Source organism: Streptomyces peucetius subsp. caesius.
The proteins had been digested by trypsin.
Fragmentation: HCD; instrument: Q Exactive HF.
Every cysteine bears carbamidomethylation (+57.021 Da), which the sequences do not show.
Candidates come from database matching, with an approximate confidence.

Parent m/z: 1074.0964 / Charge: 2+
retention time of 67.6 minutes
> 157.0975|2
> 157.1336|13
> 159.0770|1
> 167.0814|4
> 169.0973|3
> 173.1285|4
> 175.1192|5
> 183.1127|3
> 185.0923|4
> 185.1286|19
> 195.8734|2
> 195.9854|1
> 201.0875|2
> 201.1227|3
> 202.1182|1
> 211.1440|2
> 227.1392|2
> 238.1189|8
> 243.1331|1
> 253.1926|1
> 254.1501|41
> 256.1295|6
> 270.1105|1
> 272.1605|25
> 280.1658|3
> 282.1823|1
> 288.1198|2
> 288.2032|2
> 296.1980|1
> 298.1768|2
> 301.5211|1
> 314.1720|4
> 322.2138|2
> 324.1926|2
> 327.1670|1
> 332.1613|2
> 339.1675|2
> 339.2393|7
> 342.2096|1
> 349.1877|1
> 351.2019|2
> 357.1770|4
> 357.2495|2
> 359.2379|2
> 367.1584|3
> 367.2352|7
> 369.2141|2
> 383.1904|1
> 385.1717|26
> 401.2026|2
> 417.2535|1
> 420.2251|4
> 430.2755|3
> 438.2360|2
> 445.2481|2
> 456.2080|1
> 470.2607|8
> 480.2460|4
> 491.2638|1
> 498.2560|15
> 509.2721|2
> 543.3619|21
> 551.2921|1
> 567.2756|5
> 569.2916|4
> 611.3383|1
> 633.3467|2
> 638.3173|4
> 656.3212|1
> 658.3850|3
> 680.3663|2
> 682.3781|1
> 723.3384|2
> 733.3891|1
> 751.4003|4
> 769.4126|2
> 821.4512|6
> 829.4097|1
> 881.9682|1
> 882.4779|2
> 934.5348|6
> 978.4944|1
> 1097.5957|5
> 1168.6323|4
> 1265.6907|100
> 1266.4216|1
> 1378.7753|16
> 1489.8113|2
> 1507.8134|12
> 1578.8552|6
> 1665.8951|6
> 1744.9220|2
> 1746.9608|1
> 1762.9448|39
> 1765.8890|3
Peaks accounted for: no ion series assigned
Rank 1: unidentified